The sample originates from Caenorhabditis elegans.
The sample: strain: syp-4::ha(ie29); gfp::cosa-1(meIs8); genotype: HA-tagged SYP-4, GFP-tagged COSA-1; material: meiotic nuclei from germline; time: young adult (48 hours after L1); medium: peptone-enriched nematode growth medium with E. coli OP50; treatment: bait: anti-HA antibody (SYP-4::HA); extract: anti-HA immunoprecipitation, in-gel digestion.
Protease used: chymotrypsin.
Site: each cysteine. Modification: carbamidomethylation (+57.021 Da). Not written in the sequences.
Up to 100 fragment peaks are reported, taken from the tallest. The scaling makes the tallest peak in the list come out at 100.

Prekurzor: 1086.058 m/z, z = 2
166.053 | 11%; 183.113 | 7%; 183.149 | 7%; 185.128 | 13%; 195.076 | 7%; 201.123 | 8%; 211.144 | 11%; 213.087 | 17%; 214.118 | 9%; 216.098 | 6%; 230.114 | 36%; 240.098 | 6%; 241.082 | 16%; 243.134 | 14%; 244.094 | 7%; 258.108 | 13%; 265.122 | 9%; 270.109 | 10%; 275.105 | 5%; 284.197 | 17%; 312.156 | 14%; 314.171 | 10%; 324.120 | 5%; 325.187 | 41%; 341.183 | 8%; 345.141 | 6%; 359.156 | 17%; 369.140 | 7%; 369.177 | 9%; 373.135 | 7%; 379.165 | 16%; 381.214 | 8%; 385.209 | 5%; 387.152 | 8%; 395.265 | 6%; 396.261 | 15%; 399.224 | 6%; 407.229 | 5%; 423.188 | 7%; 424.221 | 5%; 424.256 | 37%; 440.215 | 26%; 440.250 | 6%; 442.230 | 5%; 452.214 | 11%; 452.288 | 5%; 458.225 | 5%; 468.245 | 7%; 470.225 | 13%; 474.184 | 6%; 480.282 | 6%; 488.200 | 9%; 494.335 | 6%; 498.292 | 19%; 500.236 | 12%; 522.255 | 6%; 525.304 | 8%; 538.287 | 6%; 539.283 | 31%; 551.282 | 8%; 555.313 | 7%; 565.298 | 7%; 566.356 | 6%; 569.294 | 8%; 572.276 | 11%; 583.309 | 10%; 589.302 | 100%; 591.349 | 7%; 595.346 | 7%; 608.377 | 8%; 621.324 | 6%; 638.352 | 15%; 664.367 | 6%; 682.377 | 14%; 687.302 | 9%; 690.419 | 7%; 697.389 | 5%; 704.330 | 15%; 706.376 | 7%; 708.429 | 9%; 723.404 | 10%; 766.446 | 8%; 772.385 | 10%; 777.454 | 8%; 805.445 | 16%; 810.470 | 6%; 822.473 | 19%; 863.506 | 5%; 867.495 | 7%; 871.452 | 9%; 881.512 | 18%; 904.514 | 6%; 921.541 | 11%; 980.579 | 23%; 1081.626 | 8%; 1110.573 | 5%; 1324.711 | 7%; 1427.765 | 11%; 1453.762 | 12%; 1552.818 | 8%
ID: ITGPDVVKAVTNEEVTQEEL
Posterior probability: 0.90
Mods: none | Share of listed intensity explained: 14% | Cleavages seen: 9 of 19 | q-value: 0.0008 | Organism: Caenorhabditis elegans | Stretches of unproven order: I1-V6, N12-E13, T16-L20
Labelled peaks:
243.134: y2-H2O
500.236: y4-H2O
555.313: a6
565.298: b6-H2O
583.309: b6
664.367: b7-H2O
682.377: b7
810.470: b8
863.506: b9-H2O
881.512: b9
980.579: b10
1081.626: b11
1324.711: b13
1453.762: b14
1552.818: b15